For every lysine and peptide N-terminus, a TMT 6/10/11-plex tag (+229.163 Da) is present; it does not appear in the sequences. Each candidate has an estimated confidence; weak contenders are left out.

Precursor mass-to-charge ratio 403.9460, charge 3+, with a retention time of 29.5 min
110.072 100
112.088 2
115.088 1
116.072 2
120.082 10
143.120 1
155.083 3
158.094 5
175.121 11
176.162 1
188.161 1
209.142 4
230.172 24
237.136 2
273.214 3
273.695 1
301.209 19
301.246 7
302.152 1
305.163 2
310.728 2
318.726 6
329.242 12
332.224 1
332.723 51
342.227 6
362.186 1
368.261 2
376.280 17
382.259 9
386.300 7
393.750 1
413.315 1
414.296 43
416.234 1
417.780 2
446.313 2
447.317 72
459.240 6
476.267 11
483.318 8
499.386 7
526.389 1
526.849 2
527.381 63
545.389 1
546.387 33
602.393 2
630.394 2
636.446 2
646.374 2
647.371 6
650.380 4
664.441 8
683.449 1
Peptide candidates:
1. ALLHVAK	99%
Modifications: only the fixed ones
Elemental formula: C51[13C]8H102N12[15N]2O12
Calculated mass: 1208.8011 Da
Intensity explained: 79%
Backbone bonds with an ion: 6 of 6
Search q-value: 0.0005
Order not shown by the fragments: none
Fragment ions:
110.072	imm H
209.142	int HV-CO
230.172	intact tag
237.136	int HV
273.214	a(1)+
273.695	y(3)++
301.209	b(1)+
332.723	b(4)++
342.227	y(4)++
376.280	y(1)+
382.259	b(5)++
386.300	a(2)+
414.296	b(2)+
417.780	b(6)++
447.317	y(2)+
499.386	a(3)+
527.381	b(3)+
546.387	y(3)+
636.446	a(4)+
664.441	b(4)+
683.449	y(4)+

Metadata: Enzyme used for proteolysis: trypsin. The peptide ions were fragmented by HCD.